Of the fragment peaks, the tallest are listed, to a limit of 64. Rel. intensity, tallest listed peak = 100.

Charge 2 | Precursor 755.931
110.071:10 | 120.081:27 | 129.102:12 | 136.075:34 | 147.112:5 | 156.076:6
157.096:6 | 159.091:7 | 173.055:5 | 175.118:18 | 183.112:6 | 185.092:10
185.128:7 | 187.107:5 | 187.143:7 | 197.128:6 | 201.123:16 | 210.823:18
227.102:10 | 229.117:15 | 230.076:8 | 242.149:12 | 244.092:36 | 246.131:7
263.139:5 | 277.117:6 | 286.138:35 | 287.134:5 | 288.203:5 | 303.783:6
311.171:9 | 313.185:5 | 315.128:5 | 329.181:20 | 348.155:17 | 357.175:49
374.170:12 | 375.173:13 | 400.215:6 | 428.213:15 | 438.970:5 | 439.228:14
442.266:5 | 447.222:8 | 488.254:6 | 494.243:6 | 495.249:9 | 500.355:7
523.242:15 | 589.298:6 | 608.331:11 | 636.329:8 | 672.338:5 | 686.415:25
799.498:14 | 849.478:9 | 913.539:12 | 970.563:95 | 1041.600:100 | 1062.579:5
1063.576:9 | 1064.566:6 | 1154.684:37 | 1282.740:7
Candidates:
#1 IDGALAGNLGEVLIR	99%
Calculated mass: 1509.8515 Da
Cleavages seen: 11 of 14
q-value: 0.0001
Neutral mass: 1509.847 Da
Specificity: one end was not made by the enzyme
Order taken from the database: I1-D2, G10-E11, V12-L13
Marked peaks: 173.055 (internal DG); 175.118 (y1); 185.128 (internal AL); 201.123 (a2); 229.117 (b2); 242.149 (internal GAL); 244.092 (internal DGA); 286.138 (b3); 288.203 (y2); 313.185 (internal GALA); 329.181 (a4); 357.175 (b4); 500.355 (y4); 686.415 (y6); 799.498 (y7); 913.539 (y8); 970.563 (y9); 1041.600 (y10); 1154.684 (y11); 1282.740 (y13)

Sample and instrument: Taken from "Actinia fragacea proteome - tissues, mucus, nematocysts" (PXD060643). In terms of species, the sample is from Actinia fragacea. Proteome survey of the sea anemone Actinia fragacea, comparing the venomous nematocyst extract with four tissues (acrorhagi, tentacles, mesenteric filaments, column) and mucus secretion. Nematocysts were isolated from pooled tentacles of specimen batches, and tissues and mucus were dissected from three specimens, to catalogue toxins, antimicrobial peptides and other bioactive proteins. Peptides were produced with trypsin as the protease. Data were collected with HCD fragmentation on Q Exactive HF.